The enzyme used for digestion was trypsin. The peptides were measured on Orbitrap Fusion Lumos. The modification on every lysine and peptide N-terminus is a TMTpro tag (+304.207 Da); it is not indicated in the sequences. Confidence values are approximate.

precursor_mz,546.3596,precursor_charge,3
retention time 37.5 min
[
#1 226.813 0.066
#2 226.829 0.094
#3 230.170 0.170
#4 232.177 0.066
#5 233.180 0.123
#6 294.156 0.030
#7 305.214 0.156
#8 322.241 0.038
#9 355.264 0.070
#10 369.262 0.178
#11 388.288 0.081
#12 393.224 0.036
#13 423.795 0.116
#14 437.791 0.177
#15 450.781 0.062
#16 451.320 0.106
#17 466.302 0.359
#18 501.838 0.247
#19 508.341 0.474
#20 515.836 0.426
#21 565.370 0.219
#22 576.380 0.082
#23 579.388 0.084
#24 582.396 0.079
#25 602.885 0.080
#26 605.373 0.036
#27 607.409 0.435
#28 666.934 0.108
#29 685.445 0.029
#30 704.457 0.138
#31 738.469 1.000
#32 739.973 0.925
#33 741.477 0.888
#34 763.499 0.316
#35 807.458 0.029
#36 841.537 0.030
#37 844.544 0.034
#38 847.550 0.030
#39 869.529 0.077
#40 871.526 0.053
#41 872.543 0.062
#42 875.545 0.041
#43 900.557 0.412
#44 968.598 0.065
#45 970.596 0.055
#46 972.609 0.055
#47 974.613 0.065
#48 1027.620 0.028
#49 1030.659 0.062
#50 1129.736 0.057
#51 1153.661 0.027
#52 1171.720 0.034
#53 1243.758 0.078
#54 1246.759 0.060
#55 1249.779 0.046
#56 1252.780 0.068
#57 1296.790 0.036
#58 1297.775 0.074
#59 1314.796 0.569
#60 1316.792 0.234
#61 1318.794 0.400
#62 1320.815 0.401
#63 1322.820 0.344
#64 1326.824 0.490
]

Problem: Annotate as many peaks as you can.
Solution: 451.320 y1 +K | 508.341 y2 +G | 607.409 y3 +V | 763.499 y5 +GV | 900.557 y6 +H | 450.781 y6^2 | 369.262 b1^2 +K | 437.791 b2^2 +H | 466.302 b3^2 +G | 1030.659 b4 +V | 515.836 b4^2 | 1129.736 b5 +V | 565.370 b5^2 | 294.156 internal HGV | 393.224 internal HGVV | 305.214 tag ion

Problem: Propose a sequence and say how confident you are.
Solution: KHGVVGK
Confidence: 99%
Next best: none close

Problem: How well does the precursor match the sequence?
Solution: Theory gives m/z 546.3608; the error is then -2.2 ppm.

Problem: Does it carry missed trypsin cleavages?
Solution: The sequence shows 1: after K1.

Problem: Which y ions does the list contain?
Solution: y1, y2, y3, y5 and y6.